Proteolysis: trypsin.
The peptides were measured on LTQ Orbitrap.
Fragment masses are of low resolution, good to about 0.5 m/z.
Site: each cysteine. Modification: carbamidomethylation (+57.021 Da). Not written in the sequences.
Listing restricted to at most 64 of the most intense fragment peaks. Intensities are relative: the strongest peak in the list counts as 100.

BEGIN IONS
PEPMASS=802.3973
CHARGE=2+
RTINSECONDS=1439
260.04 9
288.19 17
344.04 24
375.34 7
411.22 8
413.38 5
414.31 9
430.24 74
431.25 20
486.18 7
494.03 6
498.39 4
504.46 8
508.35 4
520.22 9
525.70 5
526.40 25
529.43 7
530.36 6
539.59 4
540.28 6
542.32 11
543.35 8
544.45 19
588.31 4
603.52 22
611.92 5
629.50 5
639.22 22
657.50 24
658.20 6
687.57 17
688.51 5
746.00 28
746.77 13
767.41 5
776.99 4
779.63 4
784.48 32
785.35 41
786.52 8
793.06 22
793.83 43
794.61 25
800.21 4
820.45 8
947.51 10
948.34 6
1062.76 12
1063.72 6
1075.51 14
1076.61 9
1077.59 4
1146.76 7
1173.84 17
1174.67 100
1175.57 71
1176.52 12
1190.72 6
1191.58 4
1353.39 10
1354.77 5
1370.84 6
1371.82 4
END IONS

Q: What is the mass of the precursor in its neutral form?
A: Multiplying (m/z − 1.00728) by 2 gives a neutral mass of 1602.780 Da.

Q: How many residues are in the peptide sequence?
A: 14 residues long.

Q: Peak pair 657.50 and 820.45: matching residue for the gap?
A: The two peaks differ by 162.95; this matches tyrosine (Y), residue mass 163.06.

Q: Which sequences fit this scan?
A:
* [Acetyl]-AHYQNQYGAVPVSK: 99%

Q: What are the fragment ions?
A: 430.24 y4; 529.43 y5; 657.50 y7; 820.45 y8; 1062.76 y10; 1190.72 y11; 746.00 y13^2; 414.31 b3; 542.32 b4; 784.48 b6; 947.51 b7; 1075.51 b9; 1174.67 b10; 1370.84 b12; 413.38 y4-17; 639.22 b5-17; 767.41 b6-17; 793.83 prec-18^2; 431.25 y4 isotope; 948.34 b7 isotope; 1063.72 y10 isotope; 1076.61 b9 isotope; 1175.57 b10 isotope; 1191.58 y11 isotope; 1371.82 b12 isotope

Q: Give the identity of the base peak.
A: At m/z 1174.67: b10, corresponding to the first 10 residues (AHYQNQYGAV), charge 1+.

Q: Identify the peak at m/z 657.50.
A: The signal at m/z 657.50 is annotated y7: the last 7 residues (GAVPVSK), charge 1+.

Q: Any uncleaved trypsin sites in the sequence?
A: Missed cleavages: none.